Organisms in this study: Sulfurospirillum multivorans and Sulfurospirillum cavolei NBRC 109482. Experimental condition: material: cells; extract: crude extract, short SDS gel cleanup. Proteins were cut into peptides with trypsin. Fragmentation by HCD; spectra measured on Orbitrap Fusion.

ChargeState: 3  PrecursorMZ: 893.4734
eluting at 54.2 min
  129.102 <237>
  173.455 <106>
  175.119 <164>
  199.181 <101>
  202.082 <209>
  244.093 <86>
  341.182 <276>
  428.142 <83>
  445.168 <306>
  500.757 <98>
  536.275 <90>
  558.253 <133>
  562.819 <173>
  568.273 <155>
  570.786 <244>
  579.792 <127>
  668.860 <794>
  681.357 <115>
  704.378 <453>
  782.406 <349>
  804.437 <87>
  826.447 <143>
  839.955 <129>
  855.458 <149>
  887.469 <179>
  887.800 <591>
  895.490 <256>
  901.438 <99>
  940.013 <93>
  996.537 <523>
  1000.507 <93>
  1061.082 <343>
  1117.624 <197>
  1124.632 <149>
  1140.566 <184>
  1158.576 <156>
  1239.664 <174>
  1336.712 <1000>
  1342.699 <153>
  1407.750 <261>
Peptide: NSNELKNTVASIAPDKTITITYER
Reliability: 99%
Modified residues: none
Formula: C115H192N32O41
Calculated mass: 2677.3923 Da
Precursor mass error: +2.3 ppm
Cleavages seen: 19 of 23
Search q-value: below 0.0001
Taxon: Sulfurospirillum multivorans
Order not fixed by the main ion series: N3-E4, K6-N7, T21-E23
Matched peaks:
  129.102 <237> ?
  173.455 <106> ?
  175.119 <164> y1
  199.181 <101> ?
  202.082 <209> b2
  244.093 <86> NE internal
  341.182 <276> y5++
  428.142 <83> b4-NH3
  445.168 <306> b4
  500.757 <98> b9++
  536.275 <90> b10++
  558.253 <133> b5
  562.819 <173> y9++
  568.273 <155> y4
  570.786 <244> b11-H2O++
  579.792 <127> b11++
  668.860 <794> y11++
  681.357 <115> y5
  704.378 <453> y12++
  782.406 <349> y6
  804.437 <87> y14++
  826.447 <143> y22+++
  839.955 <129> y15++
  855.458 <149> y23+++
  887.469 <179> precursor-H2O+++
  887.800 <591> precursor-NH3+++
  895.490 <256> y7
  901.438 <99> b8
  940.013 <93> y17++
  996.537 <523> y8
  1000.507 <93> b9
  1061.082 <343> y19++
  1117.624 <197> y20++
  1124.632 <149> y9
  1140.566 <184> b11-H2O
  1158.576 <156> b11
  1239.664 <174> y10
  1336.712 <1000> y11
  1342.699 <153> b13
  1407.750 <261> y12